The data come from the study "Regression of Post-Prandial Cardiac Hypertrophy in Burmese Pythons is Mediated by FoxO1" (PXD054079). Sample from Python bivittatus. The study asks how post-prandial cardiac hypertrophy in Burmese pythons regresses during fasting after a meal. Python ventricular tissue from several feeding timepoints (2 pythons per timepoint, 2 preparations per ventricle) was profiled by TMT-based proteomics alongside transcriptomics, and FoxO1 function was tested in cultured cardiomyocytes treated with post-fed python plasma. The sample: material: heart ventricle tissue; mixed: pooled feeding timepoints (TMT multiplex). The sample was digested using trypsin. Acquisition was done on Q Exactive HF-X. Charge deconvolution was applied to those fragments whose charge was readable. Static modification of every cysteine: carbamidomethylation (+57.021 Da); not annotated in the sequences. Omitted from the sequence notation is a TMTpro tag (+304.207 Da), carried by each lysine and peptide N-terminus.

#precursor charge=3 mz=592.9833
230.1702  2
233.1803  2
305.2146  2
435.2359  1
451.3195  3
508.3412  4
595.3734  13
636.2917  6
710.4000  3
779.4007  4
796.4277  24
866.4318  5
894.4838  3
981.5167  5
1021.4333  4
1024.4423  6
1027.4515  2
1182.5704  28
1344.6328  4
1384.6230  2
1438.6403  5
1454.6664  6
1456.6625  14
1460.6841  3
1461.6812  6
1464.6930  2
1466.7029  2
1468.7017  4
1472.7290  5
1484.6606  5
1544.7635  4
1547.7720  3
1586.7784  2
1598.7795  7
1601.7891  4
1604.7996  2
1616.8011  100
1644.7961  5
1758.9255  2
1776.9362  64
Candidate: YRGDSPSDSGK, probability 0.99
Molecular formula: C63[13C]14H123N17[15N]4O26 | Theoretical neutral mass: 1775.9299 Da | Backbone bonds with an ion: 6 of 10 | Protein's organism: Python bivittatus | Measured neutral mass: 1775.928 Da
Assignments:
305.2146,cleaved tag
451.3195,y1
508.3412,y2
595.3734,y3
710.4000,y4
779.4007,b4-NH3
796.4277,b4
866.4318,b5-NH3
894.4838,y6
981.5167,y7
1182.5704,b8
1776.9362,precursor